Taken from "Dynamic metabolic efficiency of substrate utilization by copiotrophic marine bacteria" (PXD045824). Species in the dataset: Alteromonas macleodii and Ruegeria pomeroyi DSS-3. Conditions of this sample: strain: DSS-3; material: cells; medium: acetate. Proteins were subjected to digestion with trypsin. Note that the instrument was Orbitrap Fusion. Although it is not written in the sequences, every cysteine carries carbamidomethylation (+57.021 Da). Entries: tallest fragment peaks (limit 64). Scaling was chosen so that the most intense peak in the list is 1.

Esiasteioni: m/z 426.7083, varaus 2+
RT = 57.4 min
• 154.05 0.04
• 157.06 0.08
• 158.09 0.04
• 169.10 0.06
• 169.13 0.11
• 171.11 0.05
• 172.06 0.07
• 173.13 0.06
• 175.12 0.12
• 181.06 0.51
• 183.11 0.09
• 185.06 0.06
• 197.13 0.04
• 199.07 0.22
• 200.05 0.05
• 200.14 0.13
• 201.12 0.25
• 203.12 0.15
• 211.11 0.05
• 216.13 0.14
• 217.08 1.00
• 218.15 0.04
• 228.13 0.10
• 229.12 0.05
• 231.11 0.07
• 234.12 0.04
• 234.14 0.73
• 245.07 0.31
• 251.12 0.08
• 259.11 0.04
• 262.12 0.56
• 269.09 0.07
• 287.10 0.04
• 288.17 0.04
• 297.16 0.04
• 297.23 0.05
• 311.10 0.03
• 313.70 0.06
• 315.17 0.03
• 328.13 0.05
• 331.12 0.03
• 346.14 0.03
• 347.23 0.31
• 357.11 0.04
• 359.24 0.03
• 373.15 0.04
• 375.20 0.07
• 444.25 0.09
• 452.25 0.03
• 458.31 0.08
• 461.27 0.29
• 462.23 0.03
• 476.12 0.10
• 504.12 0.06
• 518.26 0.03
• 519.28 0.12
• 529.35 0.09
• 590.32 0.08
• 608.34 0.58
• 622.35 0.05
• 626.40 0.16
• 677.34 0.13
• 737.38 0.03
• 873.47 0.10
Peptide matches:
#1 DEFNISK | 99%
Modifications: none
Calculated monoisotopic mass: 851.4025 Da
Precursor error: -0.5 ppm
Matched intensity: 58%
Bonds covered: 5 of 6
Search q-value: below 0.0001
From protein: DNA gyrase subunit B (gyrB, Q5LWU8)
Location: 489-495
Order not fixed by the main ion series: S6-K7
Assignments:
m/z 217.08: a2
m/z 234.14: y2
m/z 608.34: y5
m/z 262.12: internal FN
m/z 347.23: y3
m/z 245.07: b2
m/z 461.27: y4
m/z 201.12: internal IS
m/z 216.13: y2-H2O
m/z 200.14: internal NI-CO
m/z 228.13: internal NI
m/z 444.25: y4-NH3
m/z 183.11: internal IS-H2O
m/z 375.20: internal FNI
m/z 173.13: internal IS-CO
m/z 234.12: internal FN-CO
m/z 315.17: internal NIS
m/z 737.38: y6
m/z 462.23: internal FNIS
Another precursor seems to contribute: FMKPVSAGDSIK [z=3] - y5 519.28, y6 590.32, y7 677.34, y9 873.47